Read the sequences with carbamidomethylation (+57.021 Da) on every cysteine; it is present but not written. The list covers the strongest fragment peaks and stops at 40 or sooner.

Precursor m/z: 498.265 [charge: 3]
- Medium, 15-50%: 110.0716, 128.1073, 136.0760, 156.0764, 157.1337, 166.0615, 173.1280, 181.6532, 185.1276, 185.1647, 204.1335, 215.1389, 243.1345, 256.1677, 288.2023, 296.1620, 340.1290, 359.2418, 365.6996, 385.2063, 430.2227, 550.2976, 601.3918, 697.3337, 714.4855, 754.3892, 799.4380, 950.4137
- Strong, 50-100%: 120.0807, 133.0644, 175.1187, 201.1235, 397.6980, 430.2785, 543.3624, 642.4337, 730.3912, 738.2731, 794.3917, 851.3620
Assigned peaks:
y1	175.1187
y2	288.2023
y3	359.2418
y4	430.2785
y5	543.3624
y6	642.4337
b3	340.1290
b7	738.2731
b8	851.3620
b9	950.4137
int(IAA)	256.1677
imm(H)	110.0716
Best candidate: SHDPDGEIVIAALR
Probability correct: 99%
Not ruled out: none close
Modified residues: none; Molecular formula: C64H105N19O22; Monoisotopic mass: 1491.7682 Da; Intensity explained: 38%; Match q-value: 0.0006; Organism: Mycobacterium tuberculosis; Precursor neutral mass: 1491.773 Da; Stretches of unproven order: S1-D3, P4-E7

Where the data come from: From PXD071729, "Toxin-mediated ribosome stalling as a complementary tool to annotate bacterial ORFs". In terms of species, the sample is from Mycobacterium tuberculosis H37Rv. Proteins were digested with trypsin. Spectra from Orbitrap Eclipse.